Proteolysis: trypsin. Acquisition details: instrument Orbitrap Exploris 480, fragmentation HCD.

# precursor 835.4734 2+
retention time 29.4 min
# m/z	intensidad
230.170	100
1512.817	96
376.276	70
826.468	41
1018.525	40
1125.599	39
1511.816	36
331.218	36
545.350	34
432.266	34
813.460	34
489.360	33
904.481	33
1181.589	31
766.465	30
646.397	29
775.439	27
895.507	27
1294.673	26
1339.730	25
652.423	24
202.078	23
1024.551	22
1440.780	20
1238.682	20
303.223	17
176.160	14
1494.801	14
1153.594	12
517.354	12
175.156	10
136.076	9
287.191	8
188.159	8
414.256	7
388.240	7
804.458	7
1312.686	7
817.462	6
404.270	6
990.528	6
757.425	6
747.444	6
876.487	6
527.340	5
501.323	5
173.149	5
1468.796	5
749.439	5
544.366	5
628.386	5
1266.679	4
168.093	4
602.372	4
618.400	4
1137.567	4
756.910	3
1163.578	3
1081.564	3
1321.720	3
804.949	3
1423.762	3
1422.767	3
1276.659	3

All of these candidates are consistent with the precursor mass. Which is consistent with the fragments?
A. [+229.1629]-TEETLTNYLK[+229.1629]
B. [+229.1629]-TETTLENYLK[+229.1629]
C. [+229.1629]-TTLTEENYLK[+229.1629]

The peptide is [+229.1629]-TTLTEENYLK[+229.1629] (C).

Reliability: near certain
Assigned peaks: y1 (376.276), y2 (489.360), y3 (652.423), y4 (766.465), y5 (895.507), y6 (1024.551), y7 (1125.599), y8 (1238.682), y9 (1339.730), b1 (331.218), b2 (432.266), b3 (545.350), b4 (646.397), b5 (775.439), b6 (904.481), b7 (1018.525), b8 (1181.589), b9 (1294.673), y4-NH3 (749.439), y9-H2O (1321.720), b2-H2O (414.256), b3-H2O (527.340), b4-H2O (628.386), b5-H2O (757.425), b8-H2O (1163.578), b9-H2O (1276.659), a1 (303.223), a2 (404.270), a3 (517.354), a4 (618.400), a5 (747.444), a6 (876.487), a7 (990.528), a8 (1153.594), a9 (1266.679), p-H2O^2 (826.468), imm(Y) (136.076), whole tag (230.170)